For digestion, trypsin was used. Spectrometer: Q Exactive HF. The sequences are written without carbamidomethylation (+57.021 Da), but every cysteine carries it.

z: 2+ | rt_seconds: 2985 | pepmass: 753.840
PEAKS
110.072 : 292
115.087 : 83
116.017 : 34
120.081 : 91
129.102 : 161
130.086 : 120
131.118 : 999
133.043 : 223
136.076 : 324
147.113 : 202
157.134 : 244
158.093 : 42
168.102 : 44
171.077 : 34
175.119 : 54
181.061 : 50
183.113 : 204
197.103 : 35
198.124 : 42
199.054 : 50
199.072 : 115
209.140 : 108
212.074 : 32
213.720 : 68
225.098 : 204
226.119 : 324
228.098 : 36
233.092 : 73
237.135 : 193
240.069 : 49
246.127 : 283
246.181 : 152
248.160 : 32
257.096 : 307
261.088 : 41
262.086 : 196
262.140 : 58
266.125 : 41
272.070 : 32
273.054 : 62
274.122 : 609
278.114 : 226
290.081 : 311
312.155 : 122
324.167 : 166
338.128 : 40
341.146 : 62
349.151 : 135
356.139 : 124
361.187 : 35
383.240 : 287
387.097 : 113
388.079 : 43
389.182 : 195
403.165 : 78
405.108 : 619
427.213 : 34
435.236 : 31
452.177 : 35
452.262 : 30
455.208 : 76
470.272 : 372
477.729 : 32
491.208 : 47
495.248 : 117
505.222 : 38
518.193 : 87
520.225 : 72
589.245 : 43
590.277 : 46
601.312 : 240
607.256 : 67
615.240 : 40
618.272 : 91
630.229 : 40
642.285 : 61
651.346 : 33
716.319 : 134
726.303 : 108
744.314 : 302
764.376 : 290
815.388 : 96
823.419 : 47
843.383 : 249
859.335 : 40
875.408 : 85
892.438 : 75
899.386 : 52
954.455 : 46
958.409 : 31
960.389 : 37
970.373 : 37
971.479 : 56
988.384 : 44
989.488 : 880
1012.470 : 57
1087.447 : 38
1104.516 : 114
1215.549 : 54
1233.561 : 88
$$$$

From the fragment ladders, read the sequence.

The precursor ion at m/z 753.840 carries charge 2+, so its neutral mass is 1505.665 Da.

y ladder as read from the C-terminus, with water plus a proton (19.018) as the base:
y1 147.113: +128.095 = K
y2 246.181: +99.068 = V
y3 383.240: +137.059 = H
y4 470.272: +87.032 = S
y5 601.312: +131.040 = M
y6 764.376: +163.064 = Y
y7 892.438: +128.062 = Q
y8 989.488: +97.050 = P
y9 1104.516: +115.028 = D
y10 1233.561: +129.045 = E
MH+ minus the last y ion: 273.11 = a mass that would fit C(+57.02) + L/I, or S + W

b series, read from the N-terminus, starting from a proton (1.007):
b2 274.122: +273.115 = a mass that would fit C(+57.02) + L/I, or S + W
b3 403.165: +129.043 = E
b4 518.193: +115.028 = D
b5 615.240: +97.047 = P

The steps fix <273.115>EDPQYMSHVK, where a mass stands for residues that they leave open.

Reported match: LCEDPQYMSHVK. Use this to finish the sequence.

273.115: LC(cam), 273.115 by calculation
Calculated mass 1505.664 Da; observed 1505.665 Da.

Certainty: 0.99
Peak assignments:
imm H 110.072
y1-18 129.102
y1-17 130.086
imm C(cam) 133.043
imm Y 136.076
y1 147.113
a2 246.127
y2 246.181
b2 274.122
internal-SHV 324.167
internal-MSH-18 338.128
internal-DPQ 341.146
internal-MSH 356.139
y3 383.240
internal-CED-18 387.097
internal-PQY 389.182
b3 403.165
internal-CED 405.108
y4-18 452.262
internal-MSHV 455.208
y4 470.272
y8^2 495.248
b4 518.193
internal-PQYM 520.225
y5 601.312
internal-PQYMS 607.256
b5 615.240
internal-PQYMSH 744.314
y6 764.376
y7-17 875.408
y7 892.438
y8-18 971.479
y8 989.488
y9 1104.516
y10-18 1215.549
y10 1233.561